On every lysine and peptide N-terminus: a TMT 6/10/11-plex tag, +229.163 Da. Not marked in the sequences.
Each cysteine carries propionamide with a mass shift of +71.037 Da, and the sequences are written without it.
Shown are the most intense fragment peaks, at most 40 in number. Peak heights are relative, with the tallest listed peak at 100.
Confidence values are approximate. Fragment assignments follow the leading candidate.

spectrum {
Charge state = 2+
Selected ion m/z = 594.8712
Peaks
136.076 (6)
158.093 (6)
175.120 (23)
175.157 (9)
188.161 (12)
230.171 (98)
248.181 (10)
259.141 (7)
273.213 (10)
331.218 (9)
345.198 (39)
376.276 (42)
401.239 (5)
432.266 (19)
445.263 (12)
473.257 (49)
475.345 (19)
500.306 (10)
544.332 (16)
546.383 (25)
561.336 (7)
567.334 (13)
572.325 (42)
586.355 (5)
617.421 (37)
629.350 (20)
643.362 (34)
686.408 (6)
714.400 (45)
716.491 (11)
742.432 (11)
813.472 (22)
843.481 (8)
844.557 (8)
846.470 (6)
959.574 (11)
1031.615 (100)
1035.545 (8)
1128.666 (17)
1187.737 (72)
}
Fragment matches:
y1 +K: 376.276
y2 +V: 475.345
y3 +A: 546.383
y4 +A: 617.421
y5 +V: 716.491
b1 +D: 345.198
b2 +Q: 473.257
b3 +V: 572.325
b4 +A: 643.362
b5 +A: 714.400
b6 +V: 813.472
a2: 445.263
a3: 544.332
a5: 686.408
parent-NH3^2: 586.355
cleaved tag: 230.171
Top candidate: DQVAAVK
How sure: secure
Modifications: only the fixed ones; Elemental formula: C47[13C]8H95N11[15N]2O15; Monoisotopic mass: 1187.7280 Da; Mass error: -0.1 ppm; Share of listed intensity explained: 55%; Cleavages seen: 6 of 6; Protein match: Inactive dipeptidyl peptidase 10 (Dpp10, Q6NXK7); Residues: 627-633; Organism: Mus musculus; Neutral mass: 1187.728 Da; Residues the ladder does not order: none

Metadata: Source species: Mus musculus. Proteins were proteolysed with trypsin. Run on LTQ Orbitrap Velos. Multiply charged fragments may be listed at their singly charged m/z, since the data were charge-deconvoluted.